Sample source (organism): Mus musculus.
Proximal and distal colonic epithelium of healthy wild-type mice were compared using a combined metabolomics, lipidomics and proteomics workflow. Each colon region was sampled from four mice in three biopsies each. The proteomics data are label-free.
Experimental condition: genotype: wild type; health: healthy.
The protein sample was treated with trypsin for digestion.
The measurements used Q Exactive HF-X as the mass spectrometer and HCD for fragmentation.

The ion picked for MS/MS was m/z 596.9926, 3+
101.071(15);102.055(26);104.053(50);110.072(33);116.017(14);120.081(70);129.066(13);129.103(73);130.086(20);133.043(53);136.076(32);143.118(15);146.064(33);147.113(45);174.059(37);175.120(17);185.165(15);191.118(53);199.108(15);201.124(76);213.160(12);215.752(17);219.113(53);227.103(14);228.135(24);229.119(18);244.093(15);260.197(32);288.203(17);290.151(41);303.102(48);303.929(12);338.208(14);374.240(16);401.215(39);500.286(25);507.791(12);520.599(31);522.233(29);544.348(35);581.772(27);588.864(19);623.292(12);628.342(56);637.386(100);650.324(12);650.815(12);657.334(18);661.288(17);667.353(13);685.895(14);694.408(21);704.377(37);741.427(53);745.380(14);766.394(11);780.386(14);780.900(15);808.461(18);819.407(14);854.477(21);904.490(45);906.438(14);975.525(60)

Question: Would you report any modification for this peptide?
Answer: Yes, namely acetylation on the N-terminus.

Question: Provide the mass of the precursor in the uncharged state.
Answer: 1787.956 Da, found by subtracting 1.00728 from the m/z and multiplying the difference by 3.

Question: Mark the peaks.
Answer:
* 147.113 = y1
* 260.197 = y2
* 588.864 = y10++
* 637.386 = y11++
* 694.408 = y12++
* 808.461 = y14++
* 174.059 = b1
* 303.102 = b2
* 129.103 = y1-H2O
* 130.086 = y1-NH3
* 685.895 = y12-NH3++
* 146.064 = a1
* 101.071 = immonium Q
* 102.055 = immonium E
* 104.053 = immonium M
* 110.072 = immonium H

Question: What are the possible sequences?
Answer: [Acetyl]-MEVNPPKQEHLLALK
Certainty: secure
Likely co-fragmented peptide: AFAYLQVPER (2+), giving y1 175.120, b2 219.113, b3 290.151, y3 401.215, y4 500.286, y5 628.342, y6 741.427, y7 904.490, y8 975.525